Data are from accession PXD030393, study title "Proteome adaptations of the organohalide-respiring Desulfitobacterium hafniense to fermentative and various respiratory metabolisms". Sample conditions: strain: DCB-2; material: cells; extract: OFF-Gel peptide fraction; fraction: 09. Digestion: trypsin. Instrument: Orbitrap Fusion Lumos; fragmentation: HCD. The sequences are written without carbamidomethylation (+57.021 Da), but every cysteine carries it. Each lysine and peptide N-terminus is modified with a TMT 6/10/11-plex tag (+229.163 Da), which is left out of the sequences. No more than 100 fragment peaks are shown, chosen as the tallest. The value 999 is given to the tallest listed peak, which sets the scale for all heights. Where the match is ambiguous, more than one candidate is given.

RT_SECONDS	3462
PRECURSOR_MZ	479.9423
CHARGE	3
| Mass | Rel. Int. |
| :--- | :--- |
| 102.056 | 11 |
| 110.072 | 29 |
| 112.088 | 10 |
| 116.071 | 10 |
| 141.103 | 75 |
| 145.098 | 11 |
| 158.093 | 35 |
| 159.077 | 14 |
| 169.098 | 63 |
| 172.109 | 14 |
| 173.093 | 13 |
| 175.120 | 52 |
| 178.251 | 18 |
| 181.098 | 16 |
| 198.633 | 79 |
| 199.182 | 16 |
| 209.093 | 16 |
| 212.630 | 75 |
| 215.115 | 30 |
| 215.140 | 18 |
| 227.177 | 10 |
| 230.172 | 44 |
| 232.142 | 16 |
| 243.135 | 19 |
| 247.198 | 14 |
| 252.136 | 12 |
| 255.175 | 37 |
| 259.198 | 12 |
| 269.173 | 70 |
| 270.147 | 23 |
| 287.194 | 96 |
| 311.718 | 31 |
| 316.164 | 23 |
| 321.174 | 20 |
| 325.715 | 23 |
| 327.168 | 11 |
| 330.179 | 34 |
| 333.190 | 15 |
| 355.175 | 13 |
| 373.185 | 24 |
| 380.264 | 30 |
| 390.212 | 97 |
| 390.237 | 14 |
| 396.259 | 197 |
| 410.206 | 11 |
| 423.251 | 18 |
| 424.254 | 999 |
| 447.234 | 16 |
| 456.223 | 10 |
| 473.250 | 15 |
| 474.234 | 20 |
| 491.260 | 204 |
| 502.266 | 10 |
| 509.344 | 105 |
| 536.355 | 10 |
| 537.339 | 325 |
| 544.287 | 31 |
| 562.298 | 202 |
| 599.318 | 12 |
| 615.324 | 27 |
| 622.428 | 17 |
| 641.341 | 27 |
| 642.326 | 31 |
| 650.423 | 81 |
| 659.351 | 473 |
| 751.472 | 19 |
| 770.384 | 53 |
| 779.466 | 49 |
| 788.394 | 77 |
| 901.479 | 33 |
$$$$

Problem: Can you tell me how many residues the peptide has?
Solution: It has 12 residues.

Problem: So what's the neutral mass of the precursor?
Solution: 1436.805 Da = 3 × (m/z − 1.00728).

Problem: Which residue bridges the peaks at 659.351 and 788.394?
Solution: Gap of 129.043 observed, consistent with residue mass 129.043 for glutamate (E).

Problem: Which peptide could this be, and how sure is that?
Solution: GHILEPATGTGR [near certain]

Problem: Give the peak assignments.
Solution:
* 102.056 = immonium E
* 110.072 = immonium H
* 112.088 = immonium R-17
* 141.103 = int. PA-28
* 145.098 = int. AT-28
* 158.093 = y1-17
* 159.077 = int. TG
* 169.098 = int. PA
* 173.093 = int. AT
* 175.120 = y1
* 199.182 = int. IL-28
* 212.630 = b2(2+)
* 215.115 = y2-17
* 215.140 = int. LE-28
* 227.177 = int. IL
* 230.172 = intact tag
* 232.142 = y2
* 243.135 = int. LE
* 252.136 = int. PAT-18
* 259.198 = a1
* 269.173 = b3(2+)
* 270.147 = int. PAT
* 287.194 = b1
* 316.164 = y3-17
* 321.174 = y7-18(2+)
* 325.715 = b4(2+)
* 327.168 = int. PATG
* 330.179 = y7(2+)
* 333.190 = y3
* 373.185 = y4-17
* 390.212 = y4
* 390.237 = b5(2+)
* 396.259 = a2
* 424.254 = b2
* 473.250 = y5-18
* 474.234 = y5-17
* 491.260 = y5
* 509.344 = a3
* 537.339 = b3
* 544.287 = y6-18
* 562.298 = y6
* 622.428 = a4
* 641.341 = y7-18
* 642.326 = y7-17
* 650.423 = b4
* 659.351 = y7
* 751.472 = a5
* 770.384 = y8-18
* 779.466 = b5
* 788.394 = y8
* 901.479 = y9

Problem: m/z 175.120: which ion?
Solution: The ion y1 gives the peak at m/z 175.120; it corresponds to the last residue (R), charge 1+.

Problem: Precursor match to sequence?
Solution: Theoretical m/z 479.9386; mass error +7.8 ppm.

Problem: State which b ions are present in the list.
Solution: b1, b2, b3, b4 and b5.